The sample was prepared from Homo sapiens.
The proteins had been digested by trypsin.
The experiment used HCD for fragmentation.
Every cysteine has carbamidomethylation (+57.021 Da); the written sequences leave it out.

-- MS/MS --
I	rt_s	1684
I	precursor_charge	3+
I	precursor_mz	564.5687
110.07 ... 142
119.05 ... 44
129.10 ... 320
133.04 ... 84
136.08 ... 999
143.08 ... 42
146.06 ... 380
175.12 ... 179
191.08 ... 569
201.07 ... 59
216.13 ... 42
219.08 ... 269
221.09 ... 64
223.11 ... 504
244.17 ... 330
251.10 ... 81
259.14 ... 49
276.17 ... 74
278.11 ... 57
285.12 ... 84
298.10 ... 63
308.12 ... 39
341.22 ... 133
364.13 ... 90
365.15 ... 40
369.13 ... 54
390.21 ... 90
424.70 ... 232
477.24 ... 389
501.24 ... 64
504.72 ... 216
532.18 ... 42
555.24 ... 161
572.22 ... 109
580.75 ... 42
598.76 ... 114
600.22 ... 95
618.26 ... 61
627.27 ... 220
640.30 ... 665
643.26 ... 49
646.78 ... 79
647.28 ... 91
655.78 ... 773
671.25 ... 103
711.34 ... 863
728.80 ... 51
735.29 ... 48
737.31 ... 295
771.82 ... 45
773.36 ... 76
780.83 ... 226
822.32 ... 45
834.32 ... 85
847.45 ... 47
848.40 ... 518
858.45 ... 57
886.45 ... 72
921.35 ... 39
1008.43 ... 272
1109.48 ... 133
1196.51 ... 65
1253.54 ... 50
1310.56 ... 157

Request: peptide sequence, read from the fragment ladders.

The precursor ion at m/z 564.5687 carries charge 3+, so its neutral mass is 1690.684 Da.

y fragments, read from the C-terminus, starting with one water and one proton (19.018):
y1 175.12: +156.10 = R
y2 276.17: +101.05 = T
y3 390.21: +114.04 = N
y4 477.24: +87.03 = S
y5 640.30: +163.06 = Y
y6 711.34: +71.04 = A
y7 848.40: +137.06 = H
y8 1008.43: +160.03 = C(+57.02)
y9 1109.48: +101.05 = T
y10 1196.51: +87.03 = S
y11 1253.54: +57.03 = G
y12 1310.56: +57.02 = G
Gap from the last y ion to MH+: 381.13 = residues left unassigned

These steps get as far as [gap 381.13]GGSTCHAYSNTR, leaving the gaps open.

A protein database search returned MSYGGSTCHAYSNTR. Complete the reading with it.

381.13 = MSY (calculated 381.136)
The whole peptide comes to 1690.683 Da, against 1690.684 measured.

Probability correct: 0.99
Peak identities: 110.07 (H immonium); 133.04 (C(cam) immonium); 136.08 (Y immonium); 175.12 (y(1)); 191.08 (a(2)); 201.07 (b(2)-H2O); 219.08 (b(2)); 221.09 (internal YG); 223.11 (internal SY-CO); 251.10 (internal SY); 259.14 (y(2)-NH3); 276.17 (y(2)); 278.11 (internal YGG); 298.10 (internal CH); 308.12 (internal SYG); 364.13 (b(3)-H2O); 365.15 (internal YSN); 369.13 (internal CHA); 390.21 (y(3)); 424.70 (y(7) 2+); 477.24 (y(4)); 504.72 (y(8) 2+); 555.24 (y(9) 2+); 598.76 (y(10) 2+); 618.26 (y(11)-H2O 2+); 627.27 (y(11) 2+); 640.30 (y(5)); 646.78 (y(12)-H2O 2+); 647.28 (y(12)-H2O 2+ isotope); 655.78 (y(12) 2+); 711.34 (y(6)); 728.80 (y(13)-NH3 2+); 737.31 (y(13) 2+); 771.82 (y(14)-H2O 2+); 780.83 (y(14) 2+); 848.40 (y(7)); 1008.43 (y(8)); 1109.48 (y(9)); 1196.51 (y(10)); 1253.54 (y(11)); 1310.56 (y(12))